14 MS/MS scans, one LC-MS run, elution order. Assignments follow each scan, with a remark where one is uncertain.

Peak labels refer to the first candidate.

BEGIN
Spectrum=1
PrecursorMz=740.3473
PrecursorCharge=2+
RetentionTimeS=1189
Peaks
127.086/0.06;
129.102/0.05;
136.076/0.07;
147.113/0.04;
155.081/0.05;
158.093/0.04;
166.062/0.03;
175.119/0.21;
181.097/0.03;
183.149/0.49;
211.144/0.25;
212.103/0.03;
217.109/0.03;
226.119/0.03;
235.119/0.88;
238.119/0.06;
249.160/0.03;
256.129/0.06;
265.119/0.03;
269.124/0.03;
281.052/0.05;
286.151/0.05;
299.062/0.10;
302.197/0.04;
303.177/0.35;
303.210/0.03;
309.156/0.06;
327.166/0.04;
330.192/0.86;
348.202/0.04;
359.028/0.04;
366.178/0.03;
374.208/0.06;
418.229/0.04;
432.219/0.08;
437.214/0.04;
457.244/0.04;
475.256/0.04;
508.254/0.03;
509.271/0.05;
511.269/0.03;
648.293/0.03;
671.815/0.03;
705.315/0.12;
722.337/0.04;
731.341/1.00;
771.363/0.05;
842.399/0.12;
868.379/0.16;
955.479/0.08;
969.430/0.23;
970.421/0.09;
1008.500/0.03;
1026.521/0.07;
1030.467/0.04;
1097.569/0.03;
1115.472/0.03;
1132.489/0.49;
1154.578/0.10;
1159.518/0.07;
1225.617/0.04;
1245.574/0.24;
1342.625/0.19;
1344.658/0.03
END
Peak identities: p-H2O(2+) (731.341); b2 (235.119); b3-H2O (330.192); y9 (1132.489); int PI-CO (183.149); y2 (303.177); int PI (211.144); y10 (1245.574); y8 (969.430); y1 (175.119); y11 (1342.625); y7 (868.379); y6 (705.315); y3 (432.219); Imm-Y (136.076); int PIY (374.208); y2-NH3 (286.151); b9-H2O (1030.467); b3 (348.202); y1-NH3 (158.093); int PIYT (475.256); b2-H2O (217.109); y11(2+) (671.815); int YT (265.119); y5 (648.293); y9-NH3 (1115.472); b4 (511.269)
Candidate: HPIYTYGSEEQR
Reliability: 99%
Organism: Mus musculus

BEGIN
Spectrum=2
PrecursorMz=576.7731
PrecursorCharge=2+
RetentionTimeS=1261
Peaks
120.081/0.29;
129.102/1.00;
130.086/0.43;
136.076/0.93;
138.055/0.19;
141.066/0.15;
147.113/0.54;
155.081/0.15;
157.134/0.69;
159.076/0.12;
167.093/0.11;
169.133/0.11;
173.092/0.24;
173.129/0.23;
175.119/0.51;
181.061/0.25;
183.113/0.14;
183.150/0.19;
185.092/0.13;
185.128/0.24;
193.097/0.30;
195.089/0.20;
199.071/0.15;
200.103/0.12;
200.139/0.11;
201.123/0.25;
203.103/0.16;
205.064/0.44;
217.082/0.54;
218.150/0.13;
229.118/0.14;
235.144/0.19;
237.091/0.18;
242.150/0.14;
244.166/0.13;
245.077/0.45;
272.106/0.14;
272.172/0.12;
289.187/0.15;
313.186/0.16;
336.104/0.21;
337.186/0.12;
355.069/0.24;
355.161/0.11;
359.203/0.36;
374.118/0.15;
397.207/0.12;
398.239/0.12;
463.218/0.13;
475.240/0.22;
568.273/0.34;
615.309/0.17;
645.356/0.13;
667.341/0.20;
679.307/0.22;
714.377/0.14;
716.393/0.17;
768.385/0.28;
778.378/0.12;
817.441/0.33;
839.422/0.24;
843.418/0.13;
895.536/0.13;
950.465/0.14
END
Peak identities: y1-H2O (129.102); y1 (147.113); b2 (205.064); y1-NH3 (130.086); y8 (817.441); y2-NH3 (201.123); b3 (336.104); y7 (716.393); b2-CH4SO (141.066); y3 (289.187); b3-CH4SO (272.106); y6 (645.356); y2 (218.150); y2-H2O (200.139)
Candidate: M(+15.99)GMTAENLAAK
Reliability: 95%
Organism: Mus musculus

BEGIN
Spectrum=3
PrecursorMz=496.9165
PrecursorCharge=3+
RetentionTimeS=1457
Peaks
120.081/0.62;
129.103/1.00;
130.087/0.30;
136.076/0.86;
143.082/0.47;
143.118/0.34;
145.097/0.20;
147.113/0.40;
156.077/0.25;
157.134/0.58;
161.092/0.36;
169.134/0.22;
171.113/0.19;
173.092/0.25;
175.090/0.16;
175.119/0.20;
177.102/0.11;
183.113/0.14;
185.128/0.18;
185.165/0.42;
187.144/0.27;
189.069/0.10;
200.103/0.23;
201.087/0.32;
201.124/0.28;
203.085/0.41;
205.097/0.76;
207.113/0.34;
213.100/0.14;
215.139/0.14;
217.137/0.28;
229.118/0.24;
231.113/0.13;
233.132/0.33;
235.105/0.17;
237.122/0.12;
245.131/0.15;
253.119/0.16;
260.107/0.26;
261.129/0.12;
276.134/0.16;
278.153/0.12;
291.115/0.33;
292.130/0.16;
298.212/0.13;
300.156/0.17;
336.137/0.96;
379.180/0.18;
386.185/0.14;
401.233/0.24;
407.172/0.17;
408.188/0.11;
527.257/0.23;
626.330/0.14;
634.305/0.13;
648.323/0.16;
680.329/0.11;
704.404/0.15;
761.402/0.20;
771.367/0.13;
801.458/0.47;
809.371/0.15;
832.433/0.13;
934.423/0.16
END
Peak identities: y1-H2O (129.103); Imm-Y (136.076); b2 (143.082); y1 (147.113); y1-NH3 (130.087); y8 (934.423); y7(2+) (386.185); y6 (634.305); y7 (771.367)
Candidate: AAAEVLYHEDGSVK
Reliability: 85%
Organism: Mus musculus

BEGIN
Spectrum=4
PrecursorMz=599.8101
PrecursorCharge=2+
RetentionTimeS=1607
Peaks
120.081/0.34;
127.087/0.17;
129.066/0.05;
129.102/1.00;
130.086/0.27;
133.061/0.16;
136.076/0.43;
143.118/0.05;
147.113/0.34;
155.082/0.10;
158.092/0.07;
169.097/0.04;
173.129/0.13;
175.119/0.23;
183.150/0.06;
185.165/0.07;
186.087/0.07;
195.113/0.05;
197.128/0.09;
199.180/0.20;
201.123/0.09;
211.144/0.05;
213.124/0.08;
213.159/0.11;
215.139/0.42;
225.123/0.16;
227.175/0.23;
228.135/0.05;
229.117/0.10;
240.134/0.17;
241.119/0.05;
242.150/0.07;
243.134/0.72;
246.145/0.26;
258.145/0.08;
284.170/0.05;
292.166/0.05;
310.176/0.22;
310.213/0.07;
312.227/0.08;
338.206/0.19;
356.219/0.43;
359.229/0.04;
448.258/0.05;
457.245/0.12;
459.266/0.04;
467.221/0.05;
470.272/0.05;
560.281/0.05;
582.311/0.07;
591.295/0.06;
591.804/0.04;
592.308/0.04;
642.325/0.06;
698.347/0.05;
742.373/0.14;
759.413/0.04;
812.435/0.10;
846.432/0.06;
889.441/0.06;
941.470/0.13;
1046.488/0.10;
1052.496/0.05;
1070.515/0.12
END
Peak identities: y1-H2O (129.102); Imm-Y (136.076); y1 (147.113); Imm-F (120.081); y1-NH3 (130.086); y2 (310.176); b2-H2O (240.134); b7 (742.373); y8 (941.470); y9 (1070.515); y3 (457.245); y7 (812.435); b2 (258.145); p-NH3(2+) (591.295); b8 (889.441); y5 (642.325); b9 (1052.496); b2-NH3 (241.119); y2-H2O (292.166)
Candidate: KEEGLNAFYK
Reliability: 99%
Organism: Mus musculus

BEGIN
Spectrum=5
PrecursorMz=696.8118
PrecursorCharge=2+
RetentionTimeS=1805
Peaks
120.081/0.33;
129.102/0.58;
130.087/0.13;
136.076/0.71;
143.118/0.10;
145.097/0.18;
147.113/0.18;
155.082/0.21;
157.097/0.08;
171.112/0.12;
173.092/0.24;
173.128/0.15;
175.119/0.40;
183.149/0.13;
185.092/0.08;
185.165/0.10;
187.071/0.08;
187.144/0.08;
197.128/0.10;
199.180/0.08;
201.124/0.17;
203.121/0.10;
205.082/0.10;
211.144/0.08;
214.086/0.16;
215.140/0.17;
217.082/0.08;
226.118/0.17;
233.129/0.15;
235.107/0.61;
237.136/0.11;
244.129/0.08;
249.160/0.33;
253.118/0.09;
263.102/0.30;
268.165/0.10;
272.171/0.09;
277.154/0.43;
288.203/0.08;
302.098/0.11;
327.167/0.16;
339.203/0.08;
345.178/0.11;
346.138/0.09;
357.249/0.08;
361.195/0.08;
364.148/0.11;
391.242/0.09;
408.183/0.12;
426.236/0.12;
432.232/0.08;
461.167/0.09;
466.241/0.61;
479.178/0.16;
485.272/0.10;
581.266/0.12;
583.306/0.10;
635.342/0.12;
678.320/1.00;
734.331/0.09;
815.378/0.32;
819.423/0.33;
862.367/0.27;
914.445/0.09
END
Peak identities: y6 (678.320); Imm-Y (136.076); y4 (466.241); a2 (235.107); y1 (175.119); Imm-F (120.081); y7 (815.378); b2 (263.102); b4 (479.178); y5 (581.266); int VH (237.136); b3 (364.148); b4-H2O (461.167); y8 (914.445); b3-H2O (346.138); int TD (217.082)
Candidate: N(+0.98)FTDVHPDYGAR
Reliability: 99%
Organism: Mus musculus

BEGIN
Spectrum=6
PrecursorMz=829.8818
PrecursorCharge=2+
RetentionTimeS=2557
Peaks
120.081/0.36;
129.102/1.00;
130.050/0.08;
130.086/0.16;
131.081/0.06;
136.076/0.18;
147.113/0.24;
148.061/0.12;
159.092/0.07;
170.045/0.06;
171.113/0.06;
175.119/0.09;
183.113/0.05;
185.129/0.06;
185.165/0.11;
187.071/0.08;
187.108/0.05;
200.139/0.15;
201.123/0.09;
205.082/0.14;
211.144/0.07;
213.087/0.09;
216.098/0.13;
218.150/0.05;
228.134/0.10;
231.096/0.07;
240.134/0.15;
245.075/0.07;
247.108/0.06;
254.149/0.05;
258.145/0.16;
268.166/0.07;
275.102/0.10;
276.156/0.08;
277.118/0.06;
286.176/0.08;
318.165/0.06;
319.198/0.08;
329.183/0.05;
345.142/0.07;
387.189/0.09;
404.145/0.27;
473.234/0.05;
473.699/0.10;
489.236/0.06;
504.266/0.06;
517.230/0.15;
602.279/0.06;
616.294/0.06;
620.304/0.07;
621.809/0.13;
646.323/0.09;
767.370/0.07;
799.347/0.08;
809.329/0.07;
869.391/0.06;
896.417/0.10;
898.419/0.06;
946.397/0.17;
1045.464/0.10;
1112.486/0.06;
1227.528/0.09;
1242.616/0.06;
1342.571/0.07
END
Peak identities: Imm-F (120.081); y2 (205.082); y1 (148.061); b7 (896.417); y1-H2O (130.050); y2-H2O (187.071); b6 (767.370); b5 (620.304); y3 (318.165); b4 (473.234)
Candidate: KTQDFFETETNLGE
Reliability: 95%
Organism: Mus musculus

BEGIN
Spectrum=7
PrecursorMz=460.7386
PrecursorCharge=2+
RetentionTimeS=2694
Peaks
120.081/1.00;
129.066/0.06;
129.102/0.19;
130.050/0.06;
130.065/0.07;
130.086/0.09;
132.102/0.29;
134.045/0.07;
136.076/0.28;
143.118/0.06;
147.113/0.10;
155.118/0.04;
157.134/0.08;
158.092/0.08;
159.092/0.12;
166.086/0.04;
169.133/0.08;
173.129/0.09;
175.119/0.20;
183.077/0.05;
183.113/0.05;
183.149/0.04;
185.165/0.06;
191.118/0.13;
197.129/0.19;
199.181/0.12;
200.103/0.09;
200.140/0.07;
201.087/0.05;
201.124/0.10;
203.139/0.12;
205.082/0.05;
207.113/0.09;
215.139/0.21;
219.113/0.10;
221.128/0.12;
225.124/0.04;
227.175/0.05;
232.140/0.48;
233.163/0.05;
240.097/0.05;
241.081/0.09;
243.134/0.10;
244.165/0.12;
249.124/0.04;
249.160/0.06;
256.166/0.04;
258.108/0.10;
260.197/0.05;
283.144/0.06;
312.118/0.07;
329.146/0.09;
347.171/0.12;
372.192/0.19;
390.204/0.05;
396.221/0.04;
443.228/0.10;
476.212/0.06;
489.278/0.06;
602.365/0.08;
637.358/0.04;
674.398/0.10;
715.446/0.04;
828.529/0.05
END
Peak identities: Imm-F (120.081); y1 (132.102); a2 (215.139); b3-H2O (372.192); y2 (203.139); int FAQ (347.171); b4-H2O (443.228); b2 (243.134); int AQE (329.146); int FAQE (476.212); b3 (390.204); b2-H2O (225.124)
Candidate: EIFAQEAL
Reliability: 95%
Organism: Mus musculus

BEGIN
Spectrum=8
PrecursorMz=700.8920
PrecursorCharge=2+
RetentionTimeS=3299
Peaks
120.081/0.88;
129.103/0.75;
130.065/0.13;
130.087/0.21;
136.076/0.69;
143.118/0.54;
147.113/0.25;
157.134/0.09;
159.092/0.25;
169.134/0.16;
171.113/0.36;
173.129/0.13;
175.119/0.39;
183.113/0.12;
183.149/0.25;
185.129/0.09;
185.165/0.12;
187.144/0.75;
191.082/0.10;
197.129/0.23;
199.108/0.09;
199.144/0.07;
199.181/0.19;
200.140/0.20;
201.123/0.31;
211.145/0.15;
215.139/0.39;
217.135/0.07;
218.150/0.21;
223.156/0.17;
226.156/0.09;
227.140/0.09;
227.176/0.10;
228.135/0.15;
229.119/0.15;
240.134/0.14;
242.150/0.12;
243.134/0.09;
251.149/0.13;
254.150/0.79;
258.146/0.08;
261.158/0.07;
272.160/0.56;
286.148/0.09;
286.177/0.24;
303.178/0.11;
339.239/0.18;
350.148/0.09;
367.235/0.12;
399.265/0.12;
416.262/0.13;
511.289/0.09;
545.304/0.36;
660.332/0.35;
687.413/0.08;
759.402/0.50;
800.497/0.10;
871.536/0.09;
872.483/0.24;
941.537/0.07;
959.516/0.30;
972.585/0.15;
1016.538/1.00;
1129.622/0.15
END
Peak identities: y9 (1016.538); b3-H2O (254.150); b3 (272.160); a2 (143.118); y6 (759.402); y1 (175.119); b2 (171.113); y4 (545.304); y5 (660.332); y8 (959.516); y7 (872.483); y10 (1129.622); int LGS-H2O (240.134); y3 (416.262); b4-H2O (367.235); y2 (303.178); y2-NH3 (286.148); b6-H2O (511.289); int LGS (258.146)
Candidate: GLTLGSLVDEIQR
Reliability: 99%
Organism: Mus musculus

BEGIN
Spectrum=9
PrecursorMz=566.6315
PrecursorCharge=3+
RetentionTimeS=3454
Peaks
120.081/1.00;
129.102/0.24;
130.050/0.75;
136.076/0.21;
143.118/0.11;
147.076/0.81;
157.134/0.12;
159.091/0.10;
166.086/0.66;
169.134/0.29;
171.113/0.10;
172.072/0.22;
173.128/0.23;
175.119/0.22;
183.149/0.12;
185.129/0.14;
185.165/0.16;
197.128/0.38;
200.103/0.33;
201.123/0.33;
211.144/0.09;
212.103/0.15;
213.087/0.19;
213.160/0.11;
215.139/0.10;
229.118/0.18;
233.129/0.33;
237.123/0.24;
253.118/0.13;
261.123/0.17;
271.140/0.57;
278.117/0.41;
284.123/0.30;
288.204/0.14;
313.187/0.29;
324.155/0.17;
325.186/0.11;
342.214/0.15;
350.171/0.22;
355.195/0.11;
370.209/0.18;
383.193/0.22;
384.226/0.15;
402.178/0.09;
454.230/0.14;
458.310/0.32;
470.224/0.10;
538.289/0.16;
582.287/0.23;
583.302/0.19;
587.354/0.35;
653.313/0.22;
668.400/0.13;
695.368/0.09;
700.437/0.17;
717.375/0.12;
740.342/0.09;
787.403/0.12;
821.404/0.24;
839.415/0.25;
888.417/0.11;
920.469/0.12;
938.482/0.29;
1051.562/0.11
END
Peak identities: y1 (147.076); y1-NH3 (130.050); int VGN (271.140); y2 (278.117); b2 (197.128); b9 (938.482); a2 (169.134); b8 (839.415); b8-H2O (821.404); int PPETID (653.313); int VGNV (370.209); int PPE (324.155); int PPETI (538.289); int IVGN (384.226); b9-H2O (920.469); b10 (1051.562); int GNVM (402.178)
Candidate: VPPETIDSVIVGNVMQ
Reliability: 90%
Organism: Mus musculus

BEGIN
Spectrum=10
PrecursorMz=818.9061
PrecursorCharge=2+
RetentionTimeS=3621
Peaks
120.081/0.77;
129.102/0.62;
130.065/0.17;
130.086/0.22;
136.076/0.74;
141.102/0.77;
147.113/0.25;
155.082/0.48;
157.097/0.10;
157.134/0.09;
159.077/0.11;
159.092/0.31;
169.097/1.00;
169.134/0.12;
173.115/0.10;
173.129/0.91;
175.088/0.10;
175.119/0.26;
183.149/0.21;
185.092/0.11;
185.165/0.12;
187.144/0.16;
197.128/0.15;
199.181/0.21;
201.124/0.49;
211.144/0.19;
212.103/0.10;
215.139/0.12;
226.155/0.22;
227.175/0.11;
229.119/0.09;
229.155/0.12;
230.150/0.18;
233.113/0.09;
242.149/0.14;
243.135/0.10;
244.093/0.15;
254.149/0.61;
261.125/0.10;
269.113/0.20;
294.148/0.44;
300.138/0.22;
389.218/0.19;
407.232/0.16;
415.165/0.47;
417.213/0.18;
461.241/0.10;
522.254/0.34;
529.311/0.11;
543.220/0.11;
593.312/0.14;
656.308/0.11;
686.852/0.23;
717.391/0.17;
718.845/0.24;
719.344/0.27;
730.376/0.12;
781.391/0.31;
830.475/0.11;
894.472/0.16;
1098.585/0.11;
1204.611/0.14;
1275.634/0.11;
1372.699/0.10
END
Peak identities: a2 (173.129); y1-H2O (129.102); b2 (201.124); int PAMD (415.165); y2 (294.148); Imm-W (159.092); y6 (781.391); y12(2+) iso1 (719.344); y1 (147.113); y12(2+) (718.845); y12-CH4SO(2+) (686.852); y1-NH3 (130.086); int PAM (300.138); y3-H2O (389.218); y2-CH4SO (230.150); y6-CH4SO (717.391); y7 (894.472); y3 (407.232); y4 (593.312); int PAMDQL (656.308); y4-CH4SO (529.311); y11-CH4SO (1275.634); int PAMDQ (543.220); y7-CH4SO (830.475); y12-CH4SO (1372.699)
Candidate: SIPAMDQLSTWLM(+15.99)K
Reliability: 99%
Organism: Mus musculus

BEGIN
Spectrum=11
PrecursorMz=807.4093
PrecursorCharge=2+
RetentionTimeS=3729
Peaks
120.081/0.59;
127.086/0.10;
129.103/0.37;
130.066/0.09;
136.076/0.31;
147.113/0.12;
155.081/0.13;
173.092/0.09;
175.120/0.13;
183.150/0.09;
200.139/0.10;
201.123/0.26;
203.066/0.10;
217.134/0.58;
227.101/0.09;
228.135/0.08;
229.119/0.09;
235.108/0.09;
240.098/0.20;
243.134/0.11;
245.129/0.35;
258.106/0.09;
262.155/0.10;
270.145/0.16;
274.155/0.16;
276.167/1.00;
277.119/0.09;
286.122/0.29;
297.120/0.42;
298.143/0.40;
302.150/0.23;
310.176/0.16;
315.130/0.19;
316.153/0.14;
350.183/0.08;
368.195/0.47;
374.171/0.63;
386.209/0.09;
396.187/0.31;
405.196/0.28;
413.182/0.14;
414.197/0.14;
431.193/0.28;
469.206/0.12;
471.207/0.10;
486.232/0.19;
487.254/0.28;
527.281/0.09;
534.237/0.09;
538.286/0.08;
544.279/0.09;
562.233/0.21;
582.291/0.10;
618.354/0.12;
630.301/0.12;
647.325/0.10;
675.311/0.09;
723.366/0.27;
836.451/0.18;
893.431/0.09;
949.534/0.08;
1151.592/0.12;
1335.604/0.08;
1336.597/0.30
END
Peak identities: Imm-F (120.081); b3-H2O (298.143); y1-H2O (129.103); Imm-Y (136.076); y6 (723.366); y7 (836.451); y2 (310.176); b3 (316.153); y10 (1151.592); y1 (147.113); b2 (203.066); y8 (949.534); y4 (538.286)
Candidate: DSIFSN(+0.98)LIGQLDYK
Reliability: 98%
Organism: Mus musculus

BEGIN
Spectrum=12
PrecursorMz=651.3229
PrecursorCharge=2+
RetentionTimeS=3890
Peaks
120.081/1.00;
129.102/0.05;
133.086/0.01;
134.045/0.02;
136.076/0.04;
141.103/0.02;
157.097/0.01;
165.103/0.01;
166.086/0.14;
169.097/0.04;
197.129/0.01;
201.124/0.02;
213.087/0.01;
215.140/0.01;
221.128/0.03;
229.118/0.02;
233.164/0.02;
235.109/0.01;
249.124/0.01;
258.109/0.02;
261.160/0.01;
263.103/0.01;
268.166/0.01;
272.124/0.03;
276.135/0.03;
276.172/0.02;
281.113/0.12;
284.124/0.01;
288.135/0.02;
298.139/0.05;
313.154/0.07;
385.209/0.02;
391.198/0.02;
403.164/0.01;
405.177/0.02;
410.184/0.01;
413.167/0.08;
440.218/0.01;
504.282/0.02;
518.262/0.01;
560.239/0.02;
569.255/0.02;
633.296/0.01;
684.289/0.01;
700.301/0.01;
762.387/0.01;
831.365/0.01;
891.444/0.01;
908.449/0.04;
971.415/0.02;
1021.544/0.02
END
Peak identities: Imm-F (120.081); y2 (281.113); b7 (908.449); int FQ (276.135); int DI-CO (201.124); int FQE (405.177); int IF-CO (233.164); int DI (229.118); b3 (391.198); b2 (276.172); int QE (258.109); b8 (1021.544); b4 (504.282); y1 (134.045); int IF (261.160); y2-H2O (263.103); int IFQE (518.262); b6-NH3 (762.387)
Candidate: FKDIFQEIFD
Reliability: 80%

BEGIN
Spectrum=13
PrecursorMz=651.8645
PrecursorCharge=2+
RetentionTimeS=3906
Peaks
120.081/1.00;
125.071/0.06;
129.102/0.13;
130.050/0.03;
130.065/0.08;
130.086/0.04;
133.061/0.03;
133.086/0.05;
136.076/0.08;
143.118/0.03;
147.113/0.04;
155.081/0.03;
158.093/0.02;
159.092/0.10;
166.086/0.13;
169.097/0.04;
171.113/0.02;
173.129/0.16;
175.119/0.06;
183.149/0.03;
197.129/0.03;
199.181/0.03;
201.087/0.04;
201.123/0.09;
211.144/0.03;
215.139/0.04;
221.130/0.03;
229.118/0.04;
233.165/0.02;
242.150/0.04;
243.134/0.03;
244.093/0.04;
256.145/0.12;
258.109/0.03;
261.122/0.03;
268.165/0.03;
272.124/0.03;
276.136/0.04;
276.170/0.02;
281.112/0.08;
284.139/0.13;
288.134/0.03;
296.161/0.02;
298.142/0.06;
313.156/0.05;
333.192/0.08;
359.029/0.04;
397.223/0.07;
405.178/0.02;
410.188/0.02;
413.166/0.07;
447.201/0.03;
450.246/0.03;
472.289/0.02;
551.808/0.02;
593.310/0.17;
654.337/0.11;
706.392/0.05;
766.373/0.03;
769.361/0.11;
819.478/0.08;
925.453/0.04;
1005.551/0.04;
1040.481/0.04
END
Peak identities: y4 (593.310); a2 (173.129); y1-H2O (129.102); Imm-W (159.092); b2 (201.123); Imm-Y (136.076); y2 (333.192); y6 (819.478); int LPW (397.223); y5 (706.392); y7 (1005.551); y1 (147.113); y1-NH3 (130.086); int PYW (447.201); y8(2+) (551.808)
Candidate: SLPWLLPYWK
Reliability: 99%
Organism: Mus musculus

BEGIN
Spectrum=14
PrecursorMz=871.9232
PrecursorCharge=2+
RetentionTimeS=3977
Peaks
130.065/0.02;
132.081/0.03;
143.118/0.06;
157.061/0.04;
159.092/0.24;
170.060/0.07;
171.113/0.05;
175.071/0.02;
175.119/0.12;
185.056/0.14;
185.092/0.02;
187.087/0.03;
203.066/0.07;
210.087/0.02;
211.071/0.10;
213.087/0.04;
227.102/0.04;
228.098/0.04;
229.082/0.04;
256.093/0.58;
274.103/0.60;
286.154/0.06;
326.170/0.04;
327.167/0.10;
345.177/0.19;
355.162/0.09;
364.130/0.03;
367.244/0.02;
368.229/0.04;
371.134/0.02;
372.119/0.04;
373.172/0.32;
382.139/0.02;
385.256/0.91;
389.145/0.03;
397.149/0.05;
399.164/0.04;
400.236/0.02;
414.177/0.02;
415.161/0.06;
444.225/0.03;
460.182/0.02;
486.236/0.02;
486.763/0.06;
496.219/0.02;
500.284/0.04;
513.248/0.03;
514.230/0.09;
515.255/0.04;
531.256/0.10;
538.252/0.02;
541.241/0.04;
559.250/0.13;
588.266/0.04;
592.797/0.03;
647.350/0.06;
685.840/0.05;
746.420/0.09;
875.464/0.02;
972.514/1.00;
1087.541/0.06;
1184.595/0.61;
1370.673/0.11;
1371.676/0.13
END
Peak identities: y8 (972.514); y3 (385.256); y10 (1184.595); b3 (274.103); b3-H2O (256.093); b4 (373.172); Imm-W (159.092); a4 (345.177); b2-H2O (185.056); b5 (559.250); y11 iso1 (1371.676); y1 (175.119); y11 (1370.673); a5 (531.256); y6 (746.420); b4-H2O (355.162); b2 (203.066); int VW (286.154); y8(2+) (486.763); y5 (647.350); int AV-CO (143.118); y9 (1087.541); y11(2+) (685.840); int AV (171.113); int PE (227.102); int WPD (399.164); int PD (213.087); y3-NH3 (368.229); int PEVFD (588.266); y4 (500.284); b5-H2O (541.241); int PEV (326.170); y10(2+) (592.797); int SAVW (444.225); int PD-CO (185.092); a2 (175.071); int PDPEV (538.252); y7 (875.464); int WPDP (496.219); y3-H2O (367.244)
Candidate: N(+0.98)SAVWPDPEVFDPLR
Reliability: 99%
Organism: Mus musculus

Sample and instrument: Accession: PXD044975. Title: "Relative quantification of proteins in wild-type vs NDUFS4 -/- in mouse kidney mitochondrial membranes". Organism(s): Mus musculus. Sample details: material: kidney mitochondrial membranes; genotype: wild type; health: healthy; time: age 4-5 weeks. For digestion, trypsin was used. MS instrument: Q Exactive HF | fragmentation: HCD.